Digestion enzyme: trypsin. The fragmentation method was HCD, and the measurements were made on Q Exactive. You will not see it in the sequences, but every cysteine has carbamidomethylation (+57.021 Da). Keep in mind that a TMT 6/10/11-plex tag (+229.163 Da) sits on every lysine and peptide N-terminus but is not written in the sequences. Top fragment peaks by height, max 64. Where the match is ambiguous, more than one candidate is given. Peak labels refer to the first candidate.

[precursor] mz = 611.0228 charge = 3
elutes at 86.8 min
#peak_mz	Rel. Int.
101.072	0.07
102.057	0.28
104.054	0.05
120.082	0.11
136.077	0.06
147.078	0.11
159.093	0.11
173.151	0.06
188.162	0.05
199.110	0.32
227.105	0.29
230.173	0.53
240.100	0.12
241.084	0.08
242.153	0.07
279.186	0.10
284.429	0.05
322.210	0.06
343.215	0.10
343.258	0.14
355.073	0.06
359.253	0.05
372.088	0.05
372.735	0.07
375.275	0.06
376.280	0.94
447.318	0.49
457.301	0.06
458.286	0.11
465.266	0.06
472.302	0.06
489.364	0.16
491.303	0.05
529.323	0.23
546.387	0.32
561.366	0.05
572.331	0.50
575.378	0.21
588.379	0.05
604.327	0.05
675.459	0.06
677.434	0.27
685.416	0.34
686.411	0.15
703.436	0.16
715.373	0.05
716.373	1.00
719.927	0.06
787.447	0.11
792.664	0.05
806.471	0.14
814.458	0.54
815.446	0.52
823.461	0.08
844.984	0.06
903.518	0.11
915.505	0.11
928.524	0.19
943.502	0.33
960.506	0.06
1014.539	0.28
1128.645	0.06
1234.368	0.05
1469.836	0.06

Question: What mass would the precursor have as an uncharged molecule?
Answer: 1830.047 Da. Working: subtract the proton mass 1.00728 from the m/z, then multiply by 3.

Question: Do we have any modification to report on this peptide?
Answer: No, none to report.

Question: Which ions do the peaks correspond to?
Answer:
  102.057 immonium E
  104.054 immonium M
  230.173 whole tag
  343.258 b1
  359.253 y1-NH3
  376.280 y1
  472.302 b2
  489.364 y2
  546.387 y3
  677.434 y4
  716.373 b4
  787.447 a5
  806.471 y5
  815.446 b5
  903.518 y6
  928.524 b6

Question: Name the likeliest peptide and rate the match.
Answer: LEEDVLPEMGIK
Estimated probability: 0.99
Probably co-isolated: LNDLEEALQQAK (3+), giving y2 447.318, b2 457.301, b3 572.331, y3 575.378, b4 685.416, y4 703.436, b5 814.458, b6 943.502, b7 1014.539